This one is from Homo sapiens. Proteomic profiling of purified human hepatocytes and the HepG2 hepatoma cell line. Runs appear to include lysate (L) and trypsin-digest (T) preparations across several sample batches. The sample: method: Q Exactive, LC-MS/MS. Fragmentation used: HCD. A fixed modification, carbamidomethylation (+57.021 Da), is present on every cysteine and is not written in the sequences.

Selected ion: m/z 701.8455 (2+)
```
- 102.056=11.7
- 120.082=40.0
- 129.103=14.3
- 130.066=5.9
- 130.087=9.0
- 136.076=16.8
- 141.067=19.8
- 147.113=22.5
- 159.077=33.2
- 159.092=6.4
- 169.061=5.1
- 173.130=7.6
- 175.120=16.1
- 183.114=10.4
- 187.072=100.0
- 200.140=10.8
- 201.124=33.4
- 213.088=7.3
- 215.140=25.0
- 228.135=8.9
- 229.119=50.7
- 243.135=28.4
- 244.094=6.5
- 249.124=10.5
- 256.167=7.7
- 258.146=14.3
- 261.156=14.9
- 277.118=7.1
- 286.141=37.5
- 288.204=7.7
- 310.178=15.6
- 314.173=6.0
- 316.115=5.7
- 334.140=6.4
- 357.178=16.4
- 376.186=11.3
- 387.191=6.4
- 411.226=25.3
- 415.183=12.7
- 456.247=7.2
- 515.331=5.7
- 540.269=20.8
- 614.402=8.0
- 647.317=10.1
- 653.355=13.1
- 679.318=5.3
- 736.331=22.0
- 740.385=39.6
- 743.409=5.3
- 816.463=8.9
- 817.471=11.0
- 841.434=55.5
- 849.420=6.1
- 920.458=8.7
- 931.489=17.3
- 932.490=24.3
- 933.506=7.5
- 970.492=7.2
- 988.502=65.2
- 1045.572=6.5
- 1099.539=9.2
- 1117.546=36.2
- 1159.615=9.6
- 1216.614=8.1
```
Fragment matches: 187.072 b2, 988.502 y8, 841.434 y7, 229.119 int EV, 120.082 imm(F), 740.385 y6, 286.141 b3, 1117.546 y9, 201.124 int SL, 159.077 a2, 243.135 int LE, 411.226 y3, 215.140 int LE-CO, 147.113 y1, 540.269 y4, 136.076 imm(Y), 310.178 y2, 129.103 y1-H2O, 258.146 a3, 653.355 y5, 415.183 b4, 102.056 imm(E), 376.186 int VEF, 249.124 int FT, 183.114 int SL-H2O, 1099.539 y9-H2O, 130.087 y1-NH3, 1216.614 y10, 173.130 int SL-CO, 970.492 y8-H2O, 277.118 int EF, 387.191 a4, 169.061 b2-H2O
Call: GEVEFTSLETYK
Probability correct: 99%
Calculated mass: 1401.6664 Da | Precursor error: +7.2 ppm | Matched intensity: 72% | Backbone bonds with an ion: 10 of 11 | Species: Homo sapiens | Neutral mass: 1401.676 Da